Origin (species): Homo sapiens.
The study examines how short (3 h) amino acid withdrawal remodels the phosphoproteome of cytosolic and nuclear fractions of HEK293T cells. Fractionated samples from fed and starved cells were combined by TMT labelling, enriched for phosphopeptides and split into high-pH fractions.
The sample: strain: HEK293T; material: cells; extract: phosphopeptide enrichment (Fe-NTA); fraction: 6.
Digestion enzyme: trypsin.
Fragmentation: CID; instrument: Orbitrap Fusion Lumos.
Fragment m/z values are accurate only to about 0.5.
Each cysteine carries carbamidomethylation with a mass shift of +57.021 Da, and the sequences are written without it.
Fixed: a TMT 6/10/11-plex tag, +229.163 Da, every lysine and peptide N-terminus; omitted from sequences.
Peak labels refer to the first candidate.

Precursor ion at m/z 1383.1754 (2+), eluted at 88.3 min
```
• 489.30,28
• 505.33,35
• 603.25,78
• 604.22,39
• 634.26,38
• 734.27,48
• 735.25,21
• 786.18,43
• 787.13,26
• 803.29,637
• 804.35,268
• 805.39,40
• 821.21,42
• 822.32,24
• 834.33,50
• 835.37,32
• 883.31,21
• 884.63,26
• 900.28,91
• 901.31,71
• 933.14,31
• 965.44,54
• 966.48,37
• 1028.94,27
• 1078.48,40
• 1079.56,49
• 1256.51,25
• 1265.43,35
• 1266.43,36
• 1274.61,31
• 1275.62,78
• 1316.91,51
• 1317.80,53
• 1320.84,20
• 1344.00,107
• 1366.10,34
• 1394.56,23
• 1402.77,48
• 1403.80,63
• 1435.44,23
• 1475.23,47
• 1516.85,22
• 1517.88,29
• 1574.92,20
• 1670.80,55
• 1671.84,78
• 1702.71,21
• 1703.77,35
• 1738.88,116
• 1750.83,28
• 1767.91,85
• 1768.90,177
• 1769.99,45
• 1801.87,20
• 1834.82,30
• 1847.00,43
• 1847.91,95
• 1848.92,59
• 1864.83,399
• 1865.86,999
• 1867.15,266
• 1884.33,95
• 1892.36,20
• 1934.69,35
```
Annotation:
y(2) +EK	505.33
y(3) +E	634.26
y(5) +SI	834.33
y(6) +M	965.44
y(7) +I	1078.48
y(9) +PV	1274.61
y(11) +AG	1402.77
y(12) +N	1516.85
y(14) +PG	1670.80
y(15) +P	1767.91
y(15)^2	884.63
y(16) +P	1864.83
y(16)^2	933.14
b(2) +QM	489.30
b(3) +N	603.25
b(4) +M	734.27
b(5) +S[Phospho]	901.31
y(15)-NH3	1750.83
y(16)-H2O	1847.00
y(16)-NH3	1847.91
b(5)-H3PO4	803.29
b(5)-H2O	883.31
b(6)-H3PO4	900.28
b(10)-H3PO4	1265.43
b(15)-H3PO4	1702.71
b(3) isotope	604.22
b(4) isotope	735.25
b(5)-H3PO4 isotope	804.35
y(5) isotope	835.37
y(6) isotope	966.48
y(16)-NH3 isotope	1848.92
Top hit: QMNMS[Phospho]PPPGNAGPVIMSIEEK
Match probability: 99%
Molecular formula: C110[13C]8H196N27[15N]2O38PS3
Mass error: -1.5 ppm
Intensity explained: 48%
Measured neutral mass: 2764.336 Da
Order taken from the database: Q1-M2, P8-G9, A11-G12, P13-V14, S17-I18, E20-K21